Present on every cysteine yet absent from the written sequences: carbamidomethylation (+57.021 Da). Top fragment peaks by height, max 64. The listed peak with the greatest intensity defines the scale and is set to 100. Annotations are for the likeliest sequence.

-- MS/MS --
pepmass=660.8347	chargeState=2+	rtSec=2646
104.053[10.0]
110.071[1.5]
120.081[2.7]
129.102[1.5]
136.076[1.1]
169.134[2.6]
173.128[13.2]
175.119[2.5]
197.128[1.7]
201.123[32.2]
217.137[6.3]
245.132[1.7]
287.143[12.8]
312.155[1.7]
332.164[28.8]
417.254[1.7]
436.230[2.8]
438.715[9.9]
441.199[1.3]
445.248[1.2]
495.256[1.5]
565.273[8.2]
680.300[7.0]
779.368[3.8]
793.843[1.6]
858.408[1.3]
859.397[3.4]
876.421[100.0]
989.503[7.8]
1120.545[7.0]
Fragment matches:
104.05: imm(M)
120.08: imm(F)
169.13: PV-28 internal
173.13: a2
175.12: y1
197.13: PV internal
201.12: b2
217.14: LM-28 internal
245.13: LM internal
312.16: PVD internal
332.16: b3
417.25: a4
436.23: y3
438.72: y7^2
441.20: PVDE internal
445.25: b4
495.26: y8^2
565.27: y4
680.30: y5
779.37: y6
858.41: y7-18
859.40: y7-17
876.42: y7
989.50: y8
1120.55: y9
Putative IDs:
1. SLMIPVDEFNR	0.99
Modifications: none
Formula: C58H93N15O18S
Calculated mass: 1319.6544 Da
Precursor error: +0.4 ppm
Explained intensity: 93%
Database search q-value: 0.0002
Observed mass: 1319.655 Da
Residues whose order the peaks leave open: S1-L2, F9-N10

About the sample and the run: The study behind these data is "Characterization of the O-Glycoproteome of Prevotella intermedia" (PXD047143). The origin of the sample is Prevotella intermedia ATCC 25611 = DSM 20706. Sample details: strain: ATCC 25611. Peptides were produced with trypsin as the protease. Mass spectrometer used: Orbitrap Fusion Lumos.